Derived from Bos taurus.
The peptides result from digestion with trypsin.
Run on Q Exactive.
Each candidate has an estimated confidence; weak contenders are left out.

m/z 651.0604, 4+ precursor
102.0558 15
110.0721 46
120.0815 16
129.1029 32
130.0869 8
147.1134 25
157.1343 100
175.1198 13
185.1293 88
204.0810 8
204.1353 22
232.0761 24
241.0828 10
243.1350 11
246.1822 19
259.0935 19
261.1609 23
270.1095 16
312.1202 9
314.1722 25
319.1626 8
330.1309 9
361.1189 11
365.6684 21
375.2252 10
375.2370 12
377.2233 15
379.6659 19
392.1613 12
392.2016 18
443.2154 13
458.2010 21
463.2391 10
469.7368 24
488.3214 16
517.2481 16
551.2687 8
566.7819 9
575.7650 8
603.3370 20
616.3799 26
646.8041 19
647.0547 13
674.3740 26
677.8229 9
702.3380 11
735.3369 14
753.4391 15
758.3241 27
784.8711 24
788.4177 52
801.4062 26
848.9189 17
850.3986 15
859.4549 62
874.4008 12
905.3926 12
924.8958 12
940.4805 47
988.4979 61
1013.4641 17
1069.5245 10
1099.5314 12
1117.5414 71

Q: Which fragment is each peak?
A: y1 +R 175.1198 | y3 +SL 375.2370 | y4 +L 488.3214 | y5 +Q 616.3799 | y6 +H 753.4391 | y6(2+) 377.2233 | y11(2+) 677.8229 | y12(2+) +D 735.3369 | y13(2+) +V 784.8711 | y14(2+) +K 848.9189 | b4 458.2010 | b6 +YH 758.3241 | b6(2+) 379.6659 | b7 +F 905.3926 | b8(2+) +K 517.2481 | b9(2+) +V 566.7819 | b15(2+) 924.8958 | p-NH3(4+) 646.8041 | imm E 102.0558 | imm H 110.0721 | imm F 120.0815 | p-NH3(4+) 13C 647.0547

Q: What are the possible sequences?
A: ADRDYHFKVDNDENEHQLSLR (prob. 99%)